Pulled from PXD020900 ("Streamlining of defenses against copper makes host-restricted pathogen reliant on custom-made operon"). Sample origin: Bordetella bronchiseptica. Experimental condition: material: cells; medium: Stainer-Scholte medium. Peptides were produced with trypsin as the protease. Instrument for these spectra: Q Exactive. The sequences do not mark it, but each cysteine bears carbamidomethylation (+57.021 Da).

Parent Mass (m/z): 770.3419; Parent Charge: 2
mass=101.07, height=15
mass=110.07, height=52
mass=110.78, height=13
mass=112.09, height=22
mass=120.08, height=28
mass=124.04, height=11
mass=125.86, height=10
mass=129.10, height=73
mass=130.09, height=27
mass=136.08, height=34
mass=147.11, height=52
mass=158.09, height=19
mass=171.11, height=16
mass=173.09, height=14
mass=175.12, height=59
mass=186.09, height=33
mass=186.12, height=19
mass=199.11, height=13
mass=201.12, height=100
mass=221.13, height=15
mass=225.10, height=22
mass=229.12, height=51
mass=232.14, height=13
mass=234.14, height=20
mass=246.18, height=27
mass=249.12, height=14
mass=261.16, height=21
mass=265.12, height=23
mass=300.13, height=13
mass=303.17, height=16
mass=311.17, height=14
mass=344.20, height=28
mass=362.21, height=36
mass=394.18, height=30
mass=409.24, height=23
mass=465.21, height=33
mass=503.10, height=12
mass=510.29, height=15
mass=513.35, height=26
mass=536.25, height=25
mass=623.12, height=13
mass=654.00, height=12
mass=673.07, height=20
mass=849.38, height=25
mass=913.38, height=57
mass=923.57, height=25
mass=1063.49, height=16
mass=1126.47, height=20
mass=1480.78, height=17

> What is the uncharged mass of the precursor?
1538.669 Da, which is the difference m/z − 1.00728 multiplied by 2.

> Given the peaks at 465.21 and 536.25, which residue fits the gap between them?
The spacing comes out at 71.04. That corresponds to alanine (A), residue mass 71.04.

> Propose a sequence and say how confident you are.
DLGQNVTM[Oxidation]EAACSK (0.99)

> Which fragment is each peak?
101.07 [imm(Q)], 129.10 [y(1)-H2O], 130.09 [y(1)-NH3], 147.11 [y(1)], 201.12 [a(2)], 229.12 [b(2)], 234.14 [y(2)], 300.13 [int(GQN)], 394.18 [y(3)], 465.21 [y(4)], 536.25 [y(5)], 849.38 [y(8)-CH4SO], 913.38 [y(8)]

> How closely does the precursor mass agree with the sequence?
By calculation the m/z is 770.3425, which means an error of -0.8 ppm.

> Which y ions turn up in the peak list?
y1, y2, y3, y4, y5 and y8.

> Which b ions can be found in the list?
b2.